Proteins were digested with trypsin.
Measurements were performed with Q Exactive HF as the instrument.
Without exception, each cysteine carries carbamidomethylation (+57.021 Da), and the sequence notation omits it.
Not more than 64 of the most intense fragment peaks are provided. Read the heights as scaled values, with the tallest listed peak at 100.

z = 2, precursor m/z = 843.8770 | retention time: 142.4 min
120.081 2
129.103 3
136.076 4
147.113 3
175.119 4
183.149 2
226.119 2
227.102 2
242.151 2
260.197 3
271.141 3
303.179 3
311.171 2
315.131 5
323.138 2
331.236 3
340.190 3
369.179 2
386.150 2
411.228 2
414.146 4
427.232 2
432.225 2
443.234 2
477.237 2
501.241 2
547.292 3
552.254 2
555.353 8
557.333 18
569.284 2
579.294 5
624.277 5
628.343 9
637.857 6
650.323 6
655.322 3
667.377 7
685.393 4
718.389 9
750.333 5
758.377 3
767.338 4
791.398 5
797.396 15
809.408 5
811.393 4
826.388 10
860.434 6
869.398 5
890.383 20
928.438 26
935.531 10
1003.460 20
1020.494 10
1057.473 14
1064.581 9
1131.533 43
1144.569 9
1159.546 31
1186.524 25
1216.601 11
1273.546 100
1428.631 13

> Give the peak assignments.
175.12 [y1 +R]; 303.18 [y2 +Q]; 432.23 [y3 +E]; 579.29 [y4 +F]; 650.32 [y5 +A]; 797.40 [y6 +F]; 928.44 [y7 +M]; 1057.47 [y8 +E]; 1186.52 [y9 +E]; 1273.55 [y10 +S]; 315.13 [b3 +AEN]; 120.08 [immonium F]

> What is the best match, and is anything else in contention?
AENVSEEMFAFEQR - 99%

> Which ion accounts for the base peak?
The annotation at m/z 1273.546 is y10, which stands for the last 10 residues (SEEMFAFEQR), charge 1+.

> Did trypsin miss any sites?
None present.

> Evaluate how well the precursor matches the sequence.
m/z (calc) = 843.8750; error = +2.3 ppm.

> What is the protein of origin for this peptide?
DnaJ domain-containing protein (TGVEG_246340, V4ZGA6, Toxoplasma gondii), residues 451 to 464 (not unique: other genes encoding it, 1).